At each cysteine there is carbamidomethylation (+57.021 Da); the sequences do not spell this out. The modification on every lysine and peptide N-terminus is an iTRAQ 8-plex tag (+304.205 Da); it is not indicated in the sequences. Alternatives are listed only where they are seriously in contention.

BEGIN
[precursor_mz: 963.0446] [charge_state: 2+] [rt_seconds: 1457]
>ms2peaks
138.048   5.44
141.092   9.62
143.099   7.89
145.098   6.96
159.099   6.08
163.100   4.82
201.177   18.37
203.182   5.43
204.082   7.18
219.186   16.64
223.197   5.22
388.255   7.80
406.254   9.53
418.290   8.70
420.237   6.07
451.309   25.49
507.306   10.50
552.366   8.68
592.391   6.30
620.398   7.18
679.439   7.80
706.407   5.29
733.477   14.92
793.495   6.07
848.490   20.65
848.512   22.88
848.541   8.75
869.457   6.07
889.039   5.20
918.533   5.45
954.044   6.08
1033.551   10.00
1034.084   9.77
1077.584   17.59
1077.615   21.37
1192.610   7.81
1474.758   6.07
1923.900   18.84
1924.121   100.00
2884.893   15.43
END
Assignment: TTIIDPADDLDK 0.99
PTMs: only the fixed ones; Elemental formula: C70[13C]14H141N19[15N]2O29; Calculated mass: 1924.0614 Da; Precursor error: +6.9 ppm; Explained intensity: 23%; Cleavages seen: 7 of 11; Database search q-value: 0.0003; Precursor neutral mass: 1924.075 Da; Order not fixed by the main ion series: P6-D9, L10-D11
Matched peaks: y3 at 679.439; y7 at 1077.584; y8 at 1192.610; b1 at 406.254; b2 at 507.306; b3 at 620.398; b4 at 733.477; b5 at 848.512; b11 at 1474.758; a3 at 592.391; precursor-18^2 at 954.044

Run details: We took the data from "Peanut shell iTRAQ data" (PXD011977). The sample derives from Arachis hypogaea. Conditions of this sample: run type: fraction series; material: shell; extract: high-pH reversed-phase peptide fraction; itraq channels: mixed treatment conditions. enzyme=trypsin. MS instrument: TripleTOF 5600.